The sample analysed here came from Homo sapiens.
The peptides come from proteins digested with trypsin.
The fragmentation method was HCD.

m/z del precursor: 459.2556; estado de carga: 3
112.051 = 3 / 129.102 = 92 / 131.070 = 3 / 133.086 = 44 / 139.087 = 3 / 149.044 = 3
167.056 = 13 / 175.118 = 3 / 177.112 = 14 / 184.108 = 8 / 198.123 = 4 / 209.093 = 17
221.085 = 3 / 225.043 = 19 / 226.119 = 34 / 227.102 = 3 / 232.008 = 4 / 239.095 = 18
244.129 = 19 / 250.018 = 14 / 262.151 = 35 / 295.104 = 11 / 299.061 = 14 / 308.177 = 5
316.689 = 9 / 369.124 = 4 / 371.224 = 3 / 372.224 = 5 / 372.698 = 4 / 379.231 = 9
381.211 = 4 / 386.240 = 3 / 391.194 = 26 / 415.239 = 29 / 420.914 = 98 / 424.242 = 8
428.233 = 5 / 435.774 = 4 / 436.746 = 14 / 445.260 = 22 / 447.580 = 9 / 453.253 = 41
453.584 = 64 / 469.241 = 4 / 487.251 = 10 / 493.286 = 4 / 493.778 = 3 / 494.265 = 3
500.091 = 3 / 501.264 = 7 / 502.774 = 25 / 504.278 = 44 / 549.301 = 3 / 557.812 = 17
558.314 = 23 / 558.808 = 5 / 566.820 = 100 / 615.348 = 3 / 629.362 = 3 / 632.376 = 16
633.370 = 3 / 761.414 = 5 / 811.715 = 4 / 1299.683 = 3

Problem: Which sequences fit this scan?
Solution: {"DKKDKEKLESR": "99%"}

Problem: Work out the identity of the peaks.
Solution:
mz,ion
175.118,y1
262.151,y2
391.194,y3
504.278,y4
632.376,y5
316.689,y5++
761.414,y6
381.211,y6++
445.260,y7++
502.774,y8++
566.820,y9++
420.914,y10+++
244.129,b2
372.224,b3
487.251,b4
615.348,b5
308.177,b5++
372.698,b6++
436.746,b7++
493.286,b8++
557.812,b9++
494.265,y8-NH3++
558.314,y9-NH3++
226.119,b2-H2O
227.102,b2-NH3
469.241,b4-H2O
428.233,b7-NH3++
549.301,b9-NH3++
453.253,prec-H2O+++
453.584,prec-NH3+++
386.240,internal-KEK
501.264,internal-KDKE